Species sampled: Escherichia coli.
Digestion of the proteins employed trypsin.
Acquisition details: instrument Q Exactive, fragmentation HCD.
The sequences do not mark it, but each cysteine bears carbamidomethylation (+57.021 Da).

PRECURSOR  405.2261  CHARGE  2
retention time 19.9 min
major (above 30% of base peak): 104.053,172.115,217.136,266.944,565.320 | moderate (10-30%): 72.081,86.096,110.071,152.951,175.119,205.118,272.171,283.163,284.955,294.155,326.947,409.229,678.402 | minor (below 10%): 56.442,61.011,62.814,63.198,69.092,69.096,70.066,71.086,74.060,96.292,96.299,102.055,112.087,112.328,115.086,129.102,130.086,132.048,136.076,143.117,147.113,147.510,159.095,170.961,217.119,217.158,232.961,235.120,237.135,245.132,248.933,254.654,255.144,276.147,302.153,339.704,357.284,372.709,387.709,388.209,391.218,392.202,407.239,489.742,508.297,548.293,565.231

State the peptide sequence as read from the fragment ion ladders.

The precursor m/z of 405.2261 at charge 2+ translates to a neutral mass of 808.438 Da.

The y ions, taken from the C-terminus, build up from water plus a proton (19.018):
y1 175.119: +156.101 = R
y2 272.171: +97.052 = P
y3 409.229: +137.058 = H
y4 508.297: +99.068 = V
y5 565.320: +57.023 = G
y6 678.402: +113.082 = L/I
Final y -> MH+: 131.04 = M

Take a proton (1.007) as the start and read the b series from the N-terminus:
b2 245.132: +244.125 = maybe F + P, or L/I + M; order not shown
b3 302.153: +57.021 = G

The spectrum is assigned to MIGVHPR, calculated mass 808.438 Da. Caveat: nothing in these steps tells L from I.

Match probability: 99%
Assigned peaks: {"70.066": "immonium P", "72.081": "immonium V", "86.096": "immonium L/I", "104.053": "immonium M", "110.071": "immonium H", "112.087": "immonium R-NH3", "175.119": "y1", "217.136": "a2", "235.120": "HP internal", "237.135": "VH internal", "245.132": "b2", "254.654": "y4^2", "255.144": "y2-NH3", "272.171": "y2", "283.163": "y5^2", "294.155": "GVH internal", "302.153": "b3", "339.704": "y6^2", "391.218": "y3-H2O", "392.202": "y3-NH3", "407.239": "IGVH internal", "409.229": "y3", "508.297": "y4", "548.293": "y5-NH3", "565.320": "y5", "678.402": "y6"}